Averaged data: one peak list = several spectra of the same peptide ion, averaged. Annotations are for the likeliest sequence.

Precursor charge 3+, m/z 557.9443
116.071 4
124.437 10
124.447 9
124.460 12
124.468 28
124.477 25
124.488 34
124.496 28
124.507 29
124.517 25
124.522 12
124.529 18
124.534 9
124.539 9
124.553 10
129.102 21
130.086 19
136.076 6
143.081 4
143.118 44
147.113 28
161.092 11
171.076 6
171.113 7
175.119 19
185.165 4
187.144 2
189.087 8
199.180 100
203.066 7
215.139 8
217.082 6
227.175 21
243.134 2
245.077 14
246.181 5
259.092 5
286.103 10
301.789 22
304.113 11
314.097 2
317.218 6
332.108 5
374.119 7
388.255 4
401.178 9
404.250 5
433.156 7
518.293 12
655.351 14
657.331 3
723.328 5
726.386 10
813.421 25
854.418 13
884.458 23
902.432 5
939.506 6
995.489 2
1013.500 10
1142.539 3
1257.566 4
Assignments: 129.102 y1-H2O | 130.086 y1-NH3 | 147.113 y1 | 199.180 a2 | 227.175 b2 | 246.181 y2 | 286.103 int. TSD-H2O | 304.113 int. TSD | 314.097 int. SDE-H2O | 332.108 int. SDE | 374.119 int. DEE | 404.250 y4 | 433.156 int. TSDE | 518.293 y5 | 655.351 y6 | 723.328 y14++ | 726.386 y7 | 813.421 y8 | 884.458 y9 | 995.489 y10-H2O | 1013.500 y10 | 1142.539 y11 | 1257.566 y12
Assignment: LITSDEEASAHNGTVK (confidence 0.99)
Modified residues: none
Bond coverage: 12 of 15
Protein: Succinyl-diaminopimelate desuccinylase (dapE, P0AED7)
Position in protein: 128-143
Species: Escherichia coli
Order not fixed by the main ion series: T3-S4, G13-T14

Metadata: Taxonomy: Escherichia coli. These are HCD spectra.